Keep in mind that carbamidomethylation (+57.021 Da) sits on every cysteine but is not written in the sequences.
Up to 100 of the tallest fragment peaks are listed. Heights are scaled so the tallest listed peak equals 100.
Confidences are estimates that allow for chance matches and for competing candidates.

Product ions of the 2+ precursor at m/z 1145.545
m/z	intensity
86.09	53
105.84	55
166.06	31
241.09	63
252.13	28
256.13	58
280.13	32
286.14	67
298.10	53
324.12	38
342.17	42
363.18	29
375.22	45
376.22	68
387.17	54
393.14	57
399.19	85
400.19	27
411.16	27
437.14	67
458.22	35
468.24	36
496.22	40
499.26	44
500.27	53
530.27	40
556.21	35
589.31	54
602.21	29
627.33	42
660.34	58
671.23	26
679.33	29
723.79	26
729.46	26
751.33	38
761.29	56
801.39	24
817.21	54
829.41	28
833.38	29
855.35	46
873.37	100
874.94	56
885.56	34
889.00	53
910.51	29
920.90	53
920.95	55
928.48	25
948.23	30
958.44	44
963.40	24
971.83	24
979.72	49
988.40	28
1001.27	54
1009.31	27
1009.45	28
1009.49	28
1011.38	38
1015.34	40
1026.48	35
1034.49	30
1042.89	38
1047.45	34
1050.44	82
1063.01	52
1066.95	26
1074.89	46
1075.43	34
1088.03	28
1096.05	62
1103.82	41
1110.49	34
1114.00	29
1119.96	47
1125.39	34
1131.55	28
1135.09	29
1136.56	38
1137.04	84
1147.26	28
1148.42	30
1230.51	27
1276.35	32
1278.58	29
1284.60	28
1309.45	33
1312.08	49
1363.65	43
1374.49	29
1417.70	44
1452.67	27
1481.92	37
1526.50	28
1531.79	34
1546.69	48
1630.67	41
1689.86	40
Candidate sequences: not identified

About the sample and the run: The sample is from Haloferax mediterranei ATCC 33500. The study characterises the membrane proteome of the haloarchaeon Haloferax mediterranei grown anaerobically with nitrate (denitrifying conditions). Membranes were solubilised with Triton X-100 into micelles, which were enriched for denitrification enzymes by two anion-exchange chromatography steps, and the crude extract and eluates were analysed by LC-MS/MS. The sample: strain: R-4 (ATCC 33500); material: membrane fraction (detergent micelles); genotype: wild type; treatment: anaerobic with 50 mM nitrate (denitrifying); time: 6 days anaerobic incubation; medium: 20% salt water with 0.5% yeast extract; extract: Triton X-100 solubilised membrane proteins; method: reversed-phase peptide LC, positive ESI QTOF, Auto MS/MS. Proteolytic enzyme: trypsin. Note that fragmentation was by CID.